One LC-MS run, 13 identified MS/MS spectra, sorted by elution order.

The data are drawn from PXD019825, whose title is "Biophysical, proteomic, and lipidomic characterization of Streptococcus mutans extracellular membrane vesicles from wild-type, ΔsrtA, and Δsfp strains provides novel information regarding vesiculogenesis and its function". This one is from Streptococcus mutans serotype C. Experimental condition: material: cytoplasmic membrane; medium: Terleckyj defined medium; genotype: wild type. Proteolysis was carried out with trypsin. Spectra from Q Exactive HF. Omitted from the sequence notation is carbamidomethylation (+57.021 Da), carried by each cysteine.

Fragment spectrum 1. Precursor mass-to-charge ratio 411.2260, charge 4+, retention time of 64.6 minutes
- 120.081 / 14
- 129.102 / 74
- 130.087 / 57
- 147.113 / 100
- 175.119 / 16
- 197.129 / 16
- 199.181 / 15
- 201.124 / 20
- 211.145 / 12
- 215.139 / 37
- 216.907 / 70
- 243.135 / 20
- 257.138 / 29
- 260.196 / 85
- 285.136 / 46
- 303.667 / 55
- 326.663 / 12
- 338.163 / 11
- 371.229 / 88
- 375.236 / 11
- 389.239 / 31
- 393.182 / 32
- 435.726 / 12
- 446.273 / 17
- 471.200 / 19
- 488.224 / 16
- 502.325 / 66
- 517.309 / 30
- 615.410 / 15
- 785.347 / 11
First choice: HFADKADIELLEIK [99%]
Modifications: none; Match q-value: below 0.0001; Protein: NAD(P)H-dependent oxidoreductase (IGS65_002800, A0AAX1K3X4); Neutral mass: 1640.875 Da; Order not shown by the fragments: H1-F2, A3-D4, K5-D7, I8-E9
Fragment annotation: y1 147.113, y3-H2O 371.229, y2 260.196, y1-H2O 129.102, y4 502.325, y1-NH3 130.087, b2 285.136, int. IE-CO 215.139, b7^2+ 393.182, y3 389.239, a2 257.138, int. IE 243.135, b4 471.200, y5 615.410, imm. F 120.081, b6-H2O^2+ 326.663, b3-H2O 338.163, b7 785.347

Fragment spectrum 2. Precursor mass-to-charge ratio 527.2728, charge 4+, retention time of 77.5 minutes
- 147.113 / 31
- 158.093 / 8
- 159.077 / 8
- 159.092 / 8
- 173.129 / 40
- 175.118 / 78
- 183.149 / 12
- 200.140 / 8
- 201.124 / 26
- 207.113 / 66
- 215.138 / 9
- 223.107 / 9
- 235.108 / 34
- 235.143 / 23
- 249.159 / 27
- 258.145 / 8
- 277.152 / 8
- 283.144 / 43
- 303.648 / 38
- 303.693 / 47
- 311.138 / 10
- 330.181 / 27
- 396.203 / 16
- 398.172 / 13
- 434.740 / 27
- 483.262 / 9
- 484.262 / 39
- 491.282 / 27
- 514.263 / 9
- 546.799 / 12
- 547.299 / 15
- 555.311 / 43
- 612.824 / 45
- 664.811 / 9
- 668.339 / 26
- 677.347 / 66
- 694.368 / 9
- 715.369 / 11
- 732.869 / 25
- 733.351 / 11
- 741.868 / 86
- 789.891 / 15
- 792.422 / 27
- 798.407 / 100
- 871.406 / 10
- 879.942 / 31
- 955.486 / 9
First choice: ISFYLEEDQLLRDTAHR [99%]
Modifications: none; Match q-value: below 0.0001; Protein: Quaternary amine transport ATP-binding protein (IGS65_007385, A0AAX1K1G4); Neutral mass: 2105.062 Da; Order not shown by the fragments: I1-S2, L11-D13, T14-H16
Fragment annotation: y13^2+ 798.407, y12^2+ 741.868, y1 175.118, y11^2+ 677.347, int. SF-CO 207.113, y10^2+ 612.824, int. FY-CO 283.144, y9^2+ 555.311, a2 173.129, y4 484.262, int. SF 235.108, y14^2+ 879.942, int. YL-CO 249.159, y7^2+ 434.740, y8^2+ 491.282, b3-H2O 330.181, b2 201.124, y11-H2O^2+ 668.339, y12-H2O^2+ 732.869, y13-NH3^2+ 789.891, y9-NH3^2+ 13C 547.299, int. SFY 398.172, y9-NH3^2+ 546.799, y12-NH3^2+ 733.351, int. FY 311.138, y1-NH3 158.093, int. YL 277.152

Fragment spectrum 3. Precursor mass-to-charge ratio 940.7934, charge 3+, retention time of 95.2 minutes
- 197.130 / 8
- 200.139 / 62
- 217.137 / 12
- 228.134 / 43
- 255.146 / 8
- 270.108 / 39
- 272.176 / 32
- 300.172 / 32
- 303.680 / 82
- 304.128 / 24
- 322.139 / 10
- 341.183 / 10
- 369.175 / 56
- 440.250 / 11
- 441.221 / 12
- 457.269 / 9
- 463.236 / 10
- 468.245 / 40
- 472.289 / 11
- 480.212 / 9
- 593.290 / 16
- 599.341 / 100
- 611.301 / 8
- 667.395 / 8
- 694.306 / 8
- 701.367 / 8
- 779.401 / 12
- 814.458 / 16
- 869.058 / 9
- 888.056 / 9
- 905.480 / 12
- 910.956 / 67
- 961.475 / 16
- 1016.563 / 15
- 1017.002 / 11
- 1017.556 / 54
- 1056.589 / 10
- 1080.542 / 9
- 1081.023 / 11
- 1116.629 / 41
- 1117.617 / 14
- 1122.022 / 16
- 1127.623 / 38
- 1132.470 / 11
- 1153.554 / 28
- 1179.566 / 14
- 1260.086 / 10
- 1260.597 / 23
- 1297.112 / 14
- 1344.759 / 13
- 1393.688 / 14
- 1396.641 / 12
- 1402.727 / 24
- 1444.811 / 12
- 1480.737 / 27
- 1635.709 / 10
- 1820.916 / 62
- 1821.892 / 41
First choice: NLDTAGAQQTPGWSHEALEFLIHER [90%]
Modifications: none; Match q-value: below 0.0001; Protein: Cyclase (SMU_1172c, Q8DTY8); Neutral mass: 2819.358 Da; Order not shown by the fragments: N1-L2, D3-A5, G6-Q9, P11-W13, S14-E16, L18-E19, H23-R25
Fragment annotation: y15^2+ 910.956, a2 200.139, y15 1820.916, b2 228.134, y9 1127.623, y20^2+ 1153.554, y12 1480.737, y16^2+ 961.475, y6 814.458, y23^2+ 1297.112, y3 441.221, y18-NH3^2+ 1081.023, y17-NH3^2+ 1017.002, y8 1056.589, y18-H2O^2+ 1080.542, y5 667.395

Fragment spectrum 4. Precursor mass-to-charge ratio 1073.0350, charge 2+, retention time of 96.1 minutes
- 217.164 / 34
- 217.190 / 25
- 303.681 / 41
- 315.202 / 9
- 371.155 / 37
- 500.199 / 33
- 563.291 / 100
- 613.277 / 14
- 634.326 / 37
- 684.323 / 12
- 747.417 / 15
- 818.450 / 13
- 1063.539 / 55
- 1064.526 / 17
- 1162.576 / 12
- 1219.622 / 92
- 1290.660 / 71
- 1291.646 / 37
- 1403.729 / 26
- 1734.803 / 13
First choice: ELPASDELAGVNMALAPGAYR [90%]
Modifications: none; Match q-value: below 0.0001; Protein: Oxalate decarboxylase family bicupin (IGS65_008370, A0AAX1K1N7); Neutral mass: 2144.055 Da; Order not shown by the fragments: E1-D6, G10-V11, N12-M13, P17-R21
Fragment annotation: y5 563.291, y12 1219.622, y13 1290.660, y10 1063.539, int. PASD 371.155, y6 634.326, int. PASDE 500.199, y14 1403.729, p-NH3^2+ 1064.526, y7 747.417, b6 613.277, y8 818.450

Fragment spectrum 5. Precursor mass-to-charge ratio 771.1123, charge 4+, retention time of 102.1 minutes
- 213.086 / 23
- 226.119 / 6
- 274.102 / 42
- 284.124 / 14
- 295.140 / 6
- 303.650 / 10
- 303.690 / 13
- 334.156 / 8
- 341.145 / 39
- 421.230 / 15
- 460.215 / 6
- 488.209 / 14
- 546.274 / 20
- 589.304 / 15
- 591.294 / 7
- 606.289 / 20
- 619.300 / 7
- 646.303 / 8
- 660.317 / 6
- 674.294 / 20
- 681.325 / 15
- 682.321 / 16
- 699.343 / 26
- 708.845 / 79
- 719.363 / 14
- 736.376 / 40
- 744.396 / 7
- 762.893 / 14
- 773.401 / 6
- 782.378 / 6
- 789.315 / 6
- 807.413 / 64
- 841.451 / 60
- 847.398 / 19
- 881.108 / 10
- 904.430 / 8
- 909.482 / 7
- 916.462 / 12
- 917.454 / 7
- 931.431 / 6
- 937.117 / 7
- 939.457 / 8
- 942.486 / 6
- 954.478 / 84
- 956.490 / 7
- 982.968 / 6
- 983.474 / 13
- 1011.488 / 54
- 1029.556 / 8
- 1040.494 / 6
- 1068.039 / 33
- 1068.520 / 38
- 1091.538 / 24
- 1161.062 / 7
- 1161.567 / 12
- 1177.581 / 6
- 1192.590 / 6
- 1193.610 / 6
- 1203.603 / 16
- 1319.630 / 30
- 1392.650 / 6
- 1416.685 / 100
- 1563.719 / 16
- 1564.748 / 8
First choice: SADPAGDFWLGSGEKFPPMHFAFNAQTR [99%]
Modifications: none; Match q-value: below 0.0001; Protein: VOC family protein (IGS65_000360, A0AAX1K365); Neutral mass: 3080.420 Da; Order not shown by the fragments: S1-D3, A5-F8, G13-K15, P18-M19, N24-R28
Fragment annotation: y12 1416.685, y8 954.478, y12^2+ 708.845, y7 807.413, y18^2+ 1011.488, b3 274.102, y6 736.376, int. DPAG 341.145, y19^2+ 1068.039, y11 1319.630, y9 1091.538, int. DP 213.086, int. PAGDFW 674.294, y9^2+ 546.274, y5 589.304, int. ADP 284.124, y17^2+ 13C 983.474, y20^2+ 13C 1161.567, y16^2+ 939.457, y24^3+ 904.430, int. FW 334.156, y20^2+ 1161.062, y11^2+ 660.317, y17^2+ 982.968, y13^2+ 782.378, int. PAG 226.119

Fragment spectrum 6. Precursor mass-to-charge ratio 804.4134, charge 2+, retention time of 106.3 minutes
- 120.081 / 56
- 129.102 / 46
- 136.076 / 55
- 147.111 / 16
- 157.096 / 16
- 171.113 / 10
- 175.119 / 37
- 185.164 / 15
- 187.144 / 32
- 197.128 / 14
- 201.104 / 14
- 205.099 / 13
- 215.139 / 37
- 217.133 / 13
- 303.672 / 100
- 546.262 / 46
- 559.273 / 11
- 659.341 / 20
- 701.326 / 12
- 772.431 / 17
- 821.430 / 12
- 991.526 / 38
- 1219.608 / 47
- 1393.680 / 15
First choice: ITSSPMGLMVMEALK [90%]
Modifications: none; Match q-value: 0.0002; Protein: DegV family protein (IGS65_003665, A0AAX1K4C3); Neutral mass: 1606.812 Da; Order not shown by the fragments: I1-T2, P5-M6, G7-L8, M9-L14
Fragment annotation: y11 1219.608, y1-H2O 129.102, y9 991.526, b2 215.139, a2 187.144, y1 147.111, y13 1393.680, b2-H2O 197.128, y7 821.430

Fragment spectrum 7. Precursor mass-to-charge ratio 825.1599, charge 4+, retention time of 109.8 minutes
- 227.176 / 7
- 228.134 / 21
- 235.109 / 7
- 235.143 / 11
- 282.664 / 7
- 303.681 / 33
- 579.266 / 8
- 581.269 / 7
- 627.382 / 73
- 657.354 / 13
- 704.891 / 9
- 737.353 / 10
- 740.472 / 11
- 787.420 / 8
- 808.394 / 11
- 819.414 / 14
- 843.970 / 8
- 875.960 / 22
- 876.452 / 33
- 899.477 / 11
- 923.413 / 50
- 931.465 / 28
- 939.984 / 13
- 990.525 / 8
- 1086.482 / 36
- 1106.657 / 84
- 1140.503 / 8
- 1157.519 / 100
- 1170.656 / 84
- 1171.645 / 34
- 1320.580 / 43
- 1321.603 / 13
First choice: GSNLHDLADYAYVQINDTHPSM[Oxidation]VIPELIR [90%]
Modifications: oxidation on M22; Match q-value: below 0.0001; Protein: Alpha-1,4 glucan phosphorylase (glgP, A0AAX1K2T9); Neutral mass: 3296.610 Da; Order not shown by the fragments: G1-L7, N16-D17, T18-H19, P20-V23, P25-R29
Fragment annotation: b11 1157.519, y10-CH4SO 1106.657, y10 1170.656, y5 627.382, b9 923.413, b12 1320.580, b10 1086.482, y16-NH3^2+ 931.465, y15^2+ 875.960, int. NL 228.134, y14^2+ 819.414, y16^2+ 939.984, y6 740.472, b8 808.394, b7 737.353, y12^2+ 704.891, b11^2+ 579.266, b11-NH3 1140.503, y14-CH4SO^2+ 787.420, int. LI 227.176, int. YA 235.109

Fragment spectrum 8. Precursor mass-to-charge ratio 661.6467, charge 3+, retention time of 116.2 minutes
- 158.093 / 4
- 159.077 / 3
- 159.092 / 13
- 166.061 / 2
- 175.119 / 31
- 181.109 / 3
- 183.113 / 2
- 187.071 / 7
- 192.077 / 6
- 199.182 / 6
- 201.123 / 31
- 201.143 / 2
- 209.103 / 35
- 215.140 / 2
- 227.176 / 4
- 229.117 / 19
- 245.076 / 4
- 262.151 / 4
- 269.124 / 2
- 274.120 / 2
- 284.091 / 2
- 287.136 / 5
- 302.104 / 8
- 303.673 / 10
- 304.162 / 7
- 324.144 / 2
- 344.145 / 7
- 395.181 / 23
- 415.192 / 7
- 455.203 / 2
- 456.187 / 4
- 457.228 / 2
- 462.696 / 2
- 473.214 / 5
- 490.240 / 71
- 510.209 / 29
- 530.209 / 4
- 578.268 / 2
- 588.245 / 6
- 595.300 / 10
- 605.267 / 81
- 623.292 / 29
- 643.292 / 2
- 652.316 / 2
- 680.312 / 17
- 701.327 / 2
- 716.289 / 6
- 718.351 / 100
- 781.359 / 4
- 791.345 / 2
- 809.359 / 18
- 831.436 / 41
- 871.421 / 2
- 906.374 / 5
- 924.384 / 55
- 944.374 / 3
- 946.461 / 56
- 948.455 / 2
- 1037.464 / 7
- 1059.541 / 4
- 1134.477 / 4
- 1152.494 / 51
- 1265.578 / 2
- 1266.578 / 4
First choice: AHWDLGEDLDILDWER [99%]
Modifications: none; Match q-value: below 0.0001; Protein: Serine--tRNA ligase (serS, Q8DSB7); Neutral mass: 1981.918 Da; Order not shown by the fragments: A1-H2
Fragment annotation: y5 718.351, y4 605.267, y3 490.240, y7 946.461, b8 924.384, b10 1152.494, y6 831.436, b2 209.103, int. DL-CO 201.123, y1 175.119, b5 623.292, b4 510.209, b3 395.181, int. DL 229.117, b7 809.359, b6 680.312, imm. W 159.092, a5 595.300, int. DLD 344.145, int. GE 187.071, y2 304.162, b9 1037.464, int. IL-CO 199.182, y4-NH3 588.245, b8-H2O 906.374, y2-NH3 287.136, y3-NH3 473.214, b10-H2O 1134.477, y1-NH3 158.093, int. ED 245.076, y8 1059.541, int. IL 227.176, a7 781.359, int. GE-CO 159.077, a2 181.109, y10^2+ 652.316, b11 1265.578, y5-NH3 701.327, int. HW 324.144, b8^2+ 462.696, b7-H2O 791.345, int. DLDI 457.228

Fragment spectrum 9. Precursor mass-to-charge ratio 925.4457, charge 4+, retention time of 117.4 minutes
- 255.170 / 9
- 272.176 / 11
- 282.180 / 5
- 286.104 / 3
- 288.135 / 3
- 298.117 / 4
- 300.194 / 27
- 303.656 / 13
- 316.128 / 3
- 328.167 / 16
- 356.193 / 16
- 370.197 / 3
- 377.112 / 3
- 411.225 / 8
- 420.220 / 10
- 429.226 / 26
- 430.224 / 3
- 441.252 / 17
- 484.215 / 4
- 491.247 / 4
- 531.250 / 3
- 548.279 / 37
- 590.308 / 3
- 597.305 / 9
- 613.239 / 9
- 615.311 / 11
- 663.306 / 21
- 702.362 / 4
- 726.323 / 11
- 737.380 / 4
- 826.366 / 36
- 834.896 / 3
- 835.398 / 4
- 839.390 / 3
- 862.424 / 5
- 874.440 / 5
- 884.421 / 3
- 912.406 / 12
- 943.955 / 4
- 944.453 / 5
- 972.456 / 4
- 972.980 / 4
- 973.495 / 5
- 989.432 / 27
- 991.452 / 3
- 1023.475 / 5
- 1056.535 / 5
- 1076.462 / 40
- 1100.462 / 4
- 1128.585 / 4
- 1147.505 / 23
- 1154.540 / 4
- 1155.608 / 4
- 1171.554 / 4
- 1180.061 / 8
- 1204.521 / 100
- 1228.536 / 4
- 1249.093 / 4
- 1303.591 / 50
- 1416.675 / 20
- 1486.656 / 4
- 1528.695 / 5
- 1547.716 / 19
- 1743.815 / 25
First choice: SVLEWLSCEVHPFENKPVMIVGASYYDQGTSR [99%]
Modifications: only the fixed ones; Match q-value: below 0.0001; Protein: NAD(P)H-dependent oxidoreductase (IGS65_002795, A0AAX1K3Y3); Neutral mass: 3697.754 Da; Order not shown by the fragments: S1-V2, E4-W5, L6-V18, G29-R32
Fragment annotation: y11 1204.521, y12 1303.591, y9 1076.462, y5 548.279, y7 826.366, b3 300.194, y8 989.432, y10 1147.505, y6 663.306, y13 1416.675, y14 1547.716, int. PVMI 441.252, int. PVM 328.167, b5 615.311, y4 420.220, b5-H2O 597.305, b4-H2O 411.225, b3-H2O 282.180, y30^3+ 1171.554, int. EW-H2O 298.117, int. SCE 377.112, int. EW 316.128, y5-NH3 531.250, int. EW-CO 288.135

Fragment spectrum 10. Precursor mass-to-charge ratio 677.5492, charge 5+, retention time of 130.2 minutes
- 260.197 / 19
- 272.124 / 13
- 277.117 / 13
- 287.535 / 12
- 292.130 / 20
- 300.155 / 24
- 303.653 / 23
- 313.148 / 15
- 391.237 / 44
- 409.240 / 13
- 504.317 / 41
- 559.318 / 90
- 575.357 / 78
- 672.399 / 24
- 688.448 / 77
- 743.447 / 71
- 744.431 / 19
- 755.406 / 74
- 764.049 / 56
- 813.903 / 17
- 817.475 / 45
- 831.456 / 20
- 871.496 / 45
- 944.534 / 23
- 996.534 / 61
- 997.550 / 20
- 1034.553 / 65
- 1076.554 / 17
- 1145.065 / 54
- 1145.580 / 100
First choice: DALGEDVIKQHIISHTESISDMFELAIMLK [90%]
Modifications: none; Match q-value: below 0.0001; Protein: Phosphoenolpyruvate carboxylase (ppc, Q8DV10); Neutral mass: 3382.710 Da; Order not shown by the fragments: D1-L3, G4-T16, E17-D21, M22-F23, L29-K30
Fragment annotation: y5 575.357, y6 688.448, b21^2+ 1145.065, y7 817.475, y3 391.237, y4 504.317, b3 300.155, y2 260.197, y14^2+ 813.903, y7^2+ 409.240

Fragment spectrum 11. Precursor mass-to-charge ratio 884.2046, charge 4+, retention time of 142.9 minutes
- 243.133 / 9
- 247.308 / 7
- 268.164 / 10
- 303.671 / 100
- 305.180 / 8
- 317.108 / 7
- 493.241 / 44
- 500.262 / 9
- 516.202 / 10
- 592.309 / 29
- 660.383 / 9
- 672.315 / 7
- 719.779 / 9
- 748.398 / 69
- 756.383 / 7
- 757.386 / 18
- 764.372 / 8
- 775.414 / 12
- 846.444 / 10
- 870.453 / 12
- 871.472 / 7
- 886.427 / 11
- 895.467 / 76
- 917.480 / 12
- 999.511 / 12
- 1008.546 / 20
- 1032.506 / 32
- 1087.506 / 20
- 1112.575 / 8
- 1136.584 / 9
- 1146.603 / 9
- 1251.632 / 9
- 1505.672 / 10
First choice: INTKDGQIELSNDVIATVVGGSANEIFGVVGMASK [90%]
Modifications: none; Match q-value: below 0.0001; Protein: Asp23/Gls24 family envelope stress response protein (IGS65_006670, A0AAX1K0X0); Neutral mass: 3532.789 Da; Order not shown by the fragments: I1-Q7, S11-V14, I15-A23, N24-E25, G28-V29, G31-M32, A33-K35
Fragment annotation: y9 895.467, y8 748.398, y5 493.241, y6 592.309, y10 1008.546, b7 757.386, b8 870.453, b9 999.511, y12 1251.632, b9^2+ 500.262, int. IE 243.133, b14^2+ 764.372, b10 1112.575, y3 305.180, int. SND 317.108

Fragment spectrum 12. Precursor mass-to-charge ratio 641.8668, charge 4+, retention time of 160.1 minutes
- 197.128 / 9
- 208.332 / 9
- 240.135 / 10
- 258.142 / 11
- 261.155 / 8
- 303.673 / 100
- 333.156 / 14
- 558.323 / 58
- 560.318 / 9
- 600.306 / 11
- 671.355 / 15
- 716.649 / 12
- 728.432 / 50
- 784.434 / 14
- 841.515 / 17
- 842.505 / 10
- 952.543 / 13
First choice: FGQPVAALLGSIEAQIQLGLPSIGGK [90%]
Modifications: none; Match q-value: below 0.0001; Protein: Phosphoribosylformylglycinamidine synthase (IGS65_007835, A0AAX1K1G7); Neutral mass: 2563.438 Da; Order not shown by the fragments: F1-Q3, P4-A6, L9-Q17, G19-L20, P21-I23, G24-K26
Fragment annotation: y6 558.323, y8 728.432, y9 841.515, b7 671.355, b3 333.156, b8 784.434, y10-NH3 952.543, b6 600.306, int. LGS 258.142, int. LGS-H2O 240.135, int. PV 197.128, y3 261.155

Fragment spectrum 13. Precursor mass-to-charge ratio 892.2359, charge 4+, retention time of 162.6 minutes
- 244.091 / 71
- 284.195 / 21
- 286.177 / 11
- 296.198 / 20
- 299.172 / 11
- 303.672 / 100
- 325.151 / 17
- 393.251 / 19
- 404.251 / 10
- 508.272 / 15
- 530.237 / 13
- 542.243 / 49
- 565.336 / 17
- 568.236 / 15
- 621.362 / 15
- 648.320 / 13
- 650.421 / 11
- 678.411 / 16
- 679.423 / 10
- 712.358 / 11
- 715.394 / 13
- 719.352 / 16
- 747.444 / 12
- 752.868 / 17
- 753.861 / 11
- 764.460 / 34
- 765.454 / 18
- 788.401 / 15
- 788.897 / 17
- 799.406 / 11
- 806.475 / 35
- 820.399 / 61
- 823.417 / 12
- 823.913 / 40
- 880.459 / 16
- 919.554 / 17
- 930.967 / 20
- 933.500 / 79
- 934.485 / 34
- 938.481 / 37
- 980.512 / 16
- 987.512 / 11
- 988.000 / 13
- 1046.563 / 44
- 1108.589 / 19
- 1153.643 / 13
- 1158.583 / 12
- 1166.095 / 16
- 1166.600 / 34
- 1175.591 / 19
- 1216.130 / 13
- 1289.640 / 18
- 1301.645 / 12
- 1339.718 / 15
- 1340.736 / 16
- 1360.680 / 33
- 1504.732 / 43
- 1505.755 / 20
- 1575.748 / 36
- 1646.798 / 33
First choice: GLLLNALSIAPITDDVVTLAAGSANEILTAEDKEK [90%]
Modifications: none; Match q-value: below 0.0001; Protein: Hydroxymethylglutaryl-CoA synthase (IGS65_003480, A0AAX1K430); Neutral mass: 3564.914 Da; Order not shown by the fragments: G1-L3, L4-V16, G22-S23, E31-D32, K33-K35
Fragment annotation: y8 933.500, int. NE 244.091, y7 820.399, int. PITDD 542.243, y9 1046.563, y14 1504.732, y16^2+ 823.913, y15 1575.748, b8-H2O 764.460, y16 1646.798, y12 1360.680, b3 284.195, y18^2+ 930.967, y10 1175.591, y11 1289.640, b8-NH3 765.454, b6-NH3 565.336, y15^2+ 13C 788.897, y14^2+ 752.868, y6 719.352, b7-NH3 678.411, y19^2+ 980.512, y17^2+ 880.459, y15^2+ 788.401, y5 648.320, y10-NH3 1158.583, int. TLA 286.177, y3 404.251